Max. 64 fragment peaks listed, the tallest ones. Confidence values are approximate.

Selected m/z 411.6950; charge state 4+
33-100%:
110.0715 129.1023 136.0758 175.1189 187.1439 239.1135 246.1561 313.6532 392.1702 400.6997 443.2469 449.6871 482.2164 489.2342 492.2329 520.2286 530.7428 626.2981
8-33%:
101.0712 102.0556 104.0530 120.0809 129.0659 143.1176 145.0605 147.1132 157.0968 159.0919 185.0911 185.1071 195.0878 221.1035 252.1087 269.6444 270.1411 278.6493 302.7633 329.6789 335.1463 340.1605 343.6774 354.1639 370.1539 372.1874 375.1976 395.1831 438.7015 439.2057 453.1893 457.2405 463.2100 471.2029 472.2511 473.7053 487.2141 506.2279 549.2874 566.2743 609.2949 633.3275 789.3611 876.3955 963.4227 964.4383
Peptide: MTHTLPSSYHNEAR
P(correct): 99%
PTMs: none | Error: -0.8 ppm | Intensity explained: 41% | Bonds covered: 11 of 13 | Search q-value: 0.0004 | From protein: PTPRF interacting protein alpha 2 (Ppfia2, A0A8I6AM56) | Position in protein: 788-801 | Neutral mass: 1642.751 Da
Ions assigned: immonium H = 110.0715, y1 = 175.1189, y4 = 489.2342, y5++ = 313.6532, immonium Y = 136.0758, y8++ = 482.2164, y5 = 626.2981, y9++ = 530.7428, y2 = 246.1561, immonium M = 104.0530, y6++ = 395.1831, y8 = 963.4227, y7 = 876.3955, b4 = 471.2029, b4-H2O = 453.1893, y6 = 789.3611, y3 = 375.1976, y7++ isotope = 439.2057, b5-H2O = 566.2743, immonium E = 102.0556, y7++ = 438.7015, y9+++ = 354.1639, y8-NH3++ = 473.7053, b3 = 370.1539, int THT = 340.1605

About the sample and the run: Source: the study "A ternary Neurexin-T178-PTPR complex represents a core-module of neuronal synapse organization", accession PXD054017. Species listed for the study: Mus musculus and Rattus norvegicus. The protein sample was treated with trypsin for digestion.